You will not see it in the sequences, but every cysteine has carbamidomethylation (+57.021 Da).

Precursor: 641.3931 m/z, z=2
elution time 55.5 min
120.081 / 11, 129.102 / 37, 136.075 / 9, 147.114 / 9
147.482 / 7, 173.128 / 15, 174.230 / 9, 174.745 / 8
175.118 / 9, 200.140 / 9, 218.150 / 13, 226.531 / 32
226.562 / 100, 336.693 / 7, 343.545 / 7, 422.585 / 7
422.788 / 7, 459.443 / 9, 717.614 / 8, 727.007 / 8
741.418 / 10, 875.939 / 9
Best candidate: KAEELGLPILAK
How sure: fairly confident
Modified residues: none | Calculated mass: 1280.7704 Da | Precursor error: +1.0 ppm | Bonds covered: 4 of 11 | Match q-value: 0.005
Fragment assignments:
120.081 / 11 [unknown], 129.102 / 37 [y1-H2O], 136.075 / 9 [unknown], 147.114 / 9 [y1]
147.482 / 7 [unknown], 173.128 / 15 [unknown], 174.230 / 9 [unknown], 174.745 / 8 [unknown]
175.118 / 9 [unknown], 200.140 / 9 [b2], 218.150 / 13 [y2], 226.531 / 32 [unknown]
226.562 / 100 [unknown], 336.693 / 7 [unknown], 343.545 / 7 [unknown], 422.585 / 7 [unknown]
422.788 / 7 [unknown], 459.443 / 9 [unknown], 717.614 / 8 [unknown], 727.007 / 8 [unknown]
741.418 / 10 [b7], 875.939 / 9 [unknown]

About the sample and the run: Species: Fomitopsis pinicola. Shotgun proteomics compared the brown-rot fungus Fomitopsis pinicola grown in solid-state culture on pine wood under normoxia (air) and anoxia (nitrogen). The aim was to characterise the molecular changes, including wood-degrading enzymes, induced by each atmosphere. The peptides result from digestion with trypsin. The experiment used Orbitrap Exploris 480 as its mass spectrometer.